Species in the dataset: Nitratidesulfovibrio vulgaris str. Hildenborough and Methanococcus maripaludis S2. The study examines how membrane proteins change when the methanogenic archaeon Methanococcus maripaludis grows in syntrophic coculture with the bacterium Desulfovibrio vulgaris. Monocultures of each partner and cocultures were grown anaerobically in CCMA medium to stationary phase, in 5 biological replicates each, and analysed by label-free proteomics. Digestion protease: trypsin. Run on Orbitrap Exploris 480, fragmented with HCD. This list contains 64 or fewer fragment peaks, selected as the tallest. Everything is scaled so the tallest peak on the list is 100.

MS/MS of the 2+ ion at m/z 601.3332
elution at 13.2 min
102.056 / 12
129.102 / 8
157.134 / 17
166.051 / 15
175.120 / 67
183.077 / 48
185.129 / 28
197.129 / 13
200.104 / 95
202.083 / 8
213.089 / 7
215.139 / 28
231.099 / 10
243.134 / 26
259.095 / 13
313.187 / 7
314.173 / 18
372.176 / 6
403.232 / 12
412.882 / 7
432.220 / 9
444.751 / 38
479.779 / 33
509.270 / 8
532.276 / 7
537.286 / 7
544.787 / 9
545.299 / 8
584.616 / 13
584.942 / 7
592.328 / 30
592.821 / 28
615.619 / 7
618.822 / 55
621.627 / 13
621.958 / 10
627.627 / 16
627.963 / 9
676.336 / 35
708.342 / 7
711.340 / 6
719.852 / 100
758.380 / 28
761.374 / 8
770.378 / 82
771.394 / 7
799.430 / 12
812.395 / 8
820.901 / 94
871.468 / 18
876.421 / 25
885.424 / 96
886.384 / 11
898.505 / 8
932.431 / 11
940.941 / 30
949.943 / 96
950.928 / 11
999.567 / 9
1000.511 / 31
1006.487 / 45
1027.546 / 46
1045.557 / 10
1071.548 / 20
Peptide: LAEISREVER
Estimated confidence: secure, 99%
Molecular formula: C50H88N16O18; Theoretical neutral mass: 1200.6463 Da; Intensity explained: 27%; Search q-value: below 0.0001; Observed mass: 1200.652 Da; Stretches of unproven order: I4-R6
Explained peaks:
y_1: 175.120
y_3: 403.232
y_4: 532.276
y_7^2: 444.751
y_8^2: 509.270
y_9^2: 544.787
b_2: 185.129
b_3: 314.173
b_7: 799.430
b_8: 898.505
b_9: 1027.546
y_6-NH3: 758.380
y_7-NH3: 871.468
y_8-NH3: 1000.511
y_9-NH3: 1071.548
a_2: 157.134
prec-H2O^2: 592.328
prec-NH3^2: 592.821
immonium E: 102.056